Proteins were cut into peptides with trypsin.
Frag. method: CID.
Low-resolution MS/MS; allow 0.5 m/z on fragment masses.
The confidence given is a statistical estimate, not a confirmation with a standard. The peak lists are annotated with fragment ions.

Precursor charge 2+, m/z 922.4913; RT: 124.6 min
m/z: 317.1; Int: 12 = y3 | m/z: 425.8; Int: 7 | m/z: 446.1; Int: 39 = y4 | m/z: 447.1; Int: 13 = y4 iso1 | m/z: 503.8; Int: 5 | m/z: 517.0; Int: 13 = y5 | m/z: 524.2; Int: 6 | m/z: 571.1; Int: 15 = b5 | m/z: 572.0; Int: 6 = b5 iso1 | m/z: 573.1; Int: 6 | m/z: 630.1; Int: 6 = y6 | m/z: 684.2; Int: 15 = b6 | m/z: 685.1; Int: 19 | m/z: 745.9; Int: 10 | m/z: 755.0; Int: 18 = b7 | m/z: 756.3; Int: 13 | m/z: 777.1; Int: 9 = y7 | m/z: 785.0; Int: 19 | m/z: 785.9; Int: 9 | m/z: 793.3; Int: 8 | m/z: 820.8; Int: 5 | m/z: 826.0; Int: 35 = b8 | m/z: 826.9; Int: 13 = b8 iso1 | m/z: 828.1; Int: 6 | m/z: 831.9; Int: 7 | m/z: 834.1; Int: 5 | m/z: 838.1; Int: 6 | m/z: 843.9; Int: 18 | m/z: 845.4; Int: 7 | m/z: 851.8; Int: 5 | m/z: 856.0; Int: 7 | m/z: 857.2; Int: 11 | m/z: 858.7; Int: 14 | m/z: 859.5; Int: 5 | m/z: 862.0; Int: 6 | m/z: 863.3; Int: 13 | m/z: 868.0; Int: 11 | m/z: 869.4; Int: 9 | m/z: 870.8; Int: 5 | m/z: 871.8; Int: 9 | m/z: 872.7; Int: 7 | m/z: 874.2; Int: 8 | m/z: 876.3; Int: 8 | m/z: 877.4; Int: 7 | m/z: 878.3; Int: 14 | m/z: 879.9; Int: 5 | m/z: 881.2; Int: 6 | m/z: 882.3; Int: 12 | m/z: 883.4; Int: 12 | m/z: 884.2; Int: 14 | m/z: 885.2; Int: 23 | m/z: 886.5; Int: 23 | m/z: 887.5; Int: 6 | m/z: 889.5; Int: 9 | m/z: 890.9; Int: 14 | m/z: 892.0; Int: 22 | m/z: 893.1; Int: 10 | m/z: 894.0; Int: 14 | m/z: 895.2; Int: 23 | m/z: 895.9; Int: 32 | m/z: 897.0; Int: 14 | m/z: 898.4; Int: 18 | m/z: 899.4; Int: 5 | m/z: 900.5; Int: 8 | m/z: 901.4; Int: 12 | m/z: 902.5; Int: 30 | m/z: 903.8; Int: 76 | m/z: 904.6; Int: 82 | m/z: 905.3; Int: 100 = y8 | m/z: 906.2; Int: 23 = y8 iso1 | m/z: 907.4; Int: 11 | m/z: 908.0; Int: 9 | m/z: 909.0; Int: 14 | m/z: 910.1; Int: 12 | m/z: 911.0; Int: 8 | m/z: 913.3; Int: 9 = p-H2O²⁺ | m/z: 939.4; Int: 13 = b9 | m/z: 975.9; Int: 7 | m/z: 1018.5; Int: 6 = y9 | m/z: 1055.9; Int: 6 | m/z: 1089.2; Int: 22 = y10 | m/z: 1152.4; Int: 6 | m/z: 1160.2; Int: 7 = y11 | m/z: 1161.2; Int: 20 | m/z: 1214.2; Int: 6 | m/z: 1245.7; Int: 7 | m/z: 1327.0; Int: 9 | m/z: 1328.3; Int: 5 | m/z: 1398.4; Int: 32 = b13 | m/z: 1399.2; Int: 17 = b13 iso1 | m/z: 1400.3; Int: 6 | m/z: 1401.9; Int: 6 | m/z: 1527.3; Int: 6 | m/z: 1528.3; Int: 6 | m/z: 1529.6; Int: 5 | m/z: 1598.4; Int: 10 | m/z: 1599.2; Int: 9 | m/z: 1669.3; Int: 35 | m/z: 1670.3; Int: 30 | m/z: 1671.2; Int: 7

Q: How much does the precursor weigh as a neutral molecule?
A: Neutral mass = 2 × (m/z − 1.00728) = 1842.968 Da.

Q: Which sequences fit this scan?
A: [Gln->pyro-Glu]-QAQFLLAAIQM[Oxidation]IAEAAR
Estimated probability: 99%

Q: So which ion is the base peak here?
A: You are looking at y8 at m/z 905.3, which corresponds to the last 8 residues (QMIAEAAR), charge 1+.

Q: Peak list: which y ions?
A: y3, y4, y5, y6, y7, y8, y9, y10 and y11.

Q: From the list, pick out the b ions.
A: b5, b6, b7, b8, b9 and b13.